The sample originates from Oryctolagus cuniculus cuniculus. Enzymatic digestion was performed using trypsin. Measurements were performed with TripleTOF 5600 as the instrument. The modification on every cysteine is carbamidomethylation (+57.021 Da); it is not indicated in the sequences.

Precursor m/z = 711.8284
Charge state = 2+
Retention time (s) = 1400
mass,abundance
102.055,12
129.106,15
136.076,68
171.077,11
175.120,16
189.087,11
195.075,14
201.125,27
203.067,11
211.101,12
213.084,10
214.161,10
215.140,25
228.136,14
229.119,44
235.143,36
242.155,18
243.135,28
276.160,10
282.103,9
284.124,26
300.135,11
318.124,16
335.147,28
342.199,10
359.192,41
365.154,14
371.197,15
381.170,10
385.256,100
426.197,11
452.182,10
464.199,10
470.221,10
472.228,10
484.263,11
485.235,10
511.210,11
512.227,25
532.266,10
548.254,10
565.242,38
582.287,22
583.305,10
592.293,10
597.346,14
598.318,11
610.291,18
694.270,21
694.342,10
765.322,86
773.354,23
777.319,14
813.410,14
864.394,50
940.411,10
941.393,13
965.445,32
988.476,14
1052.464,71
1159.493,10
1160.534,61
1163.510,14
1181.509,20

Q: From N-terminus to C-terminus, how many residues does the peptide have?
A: Residue count: 13.

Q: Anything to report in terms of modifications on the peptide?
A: No, none.

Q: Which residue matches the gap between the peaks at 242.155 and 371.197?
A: Difference 129.042, in line with glutamate (E) (residue mass 129.043).

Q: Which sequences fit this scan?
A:
1) AGLESTVAETECR | 99%

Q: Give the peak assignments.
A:
mz,ion
765.322,y6
1052.464,y9
864.394,y7
359.192,int STVA
565.242,y4
965.445,y8
335.147,y2
694.270,y5
1181.509,y10
242.155,b3
318.124,y2-NH3
175.120,y1
371.197,b4
1163.510,y10-H2O
102.055,Imm-E
464.199,y3

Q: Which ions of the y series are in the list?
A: y1, y2, y3, y4, y5, y6, y7, y8, y9 and y10.